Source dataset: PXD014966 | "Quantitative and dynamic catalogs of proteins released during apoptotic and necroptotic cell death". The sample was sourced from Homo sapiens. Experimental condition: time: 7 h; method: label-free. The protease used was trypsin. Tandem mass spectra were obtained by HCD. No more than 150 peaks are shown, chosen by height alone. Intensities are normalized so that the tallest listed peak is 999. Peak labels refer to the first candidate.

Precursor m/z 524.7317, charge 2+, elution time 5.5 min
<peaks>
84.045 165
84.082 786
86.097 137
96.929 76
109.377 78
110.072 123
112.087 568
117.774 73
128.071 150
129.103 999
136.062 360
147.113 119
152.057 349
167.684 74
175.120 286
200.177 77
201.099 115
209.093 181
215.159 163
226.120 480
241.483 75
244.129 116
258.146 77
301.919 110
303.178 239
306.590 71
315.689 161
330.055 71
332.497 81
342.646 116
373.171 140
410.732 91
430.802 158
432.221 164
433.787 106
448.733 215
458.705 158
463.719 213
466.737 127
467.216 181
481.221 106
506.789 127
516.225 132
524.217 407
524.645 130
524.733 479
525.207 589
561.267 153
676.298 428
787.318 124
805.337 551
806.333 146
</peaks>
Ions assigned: 84.045: Imm-E-18; 84.082: Imm-K-17; 112.087: Imm-R-17; 175.120: y(1); 226.120: b(2)-18; 244.129: b(2); 303.178: y(2); 373.171: b(3); 432.221: y(3); 458.705: y(7)-17^2+; 467.216: y(7)^2+; 516.225: p-17^2+; 524.733: p^2+; 561.267: y(4); 676.298: y(5); 787.318: y(6)-18; 805.337: y(6); 806.333: y(6) iso1
Likeliest peptide: DKQ[Deamidated]DEEQR
Certainty: 99%
Mass error: +1.9 ppm
Matched intensity: 46%
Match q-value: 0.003
From protein: Calreticulin (CALR, P27797)
Location: 359-366
Organism: Homo sapiens
Order not shown by the fragments: none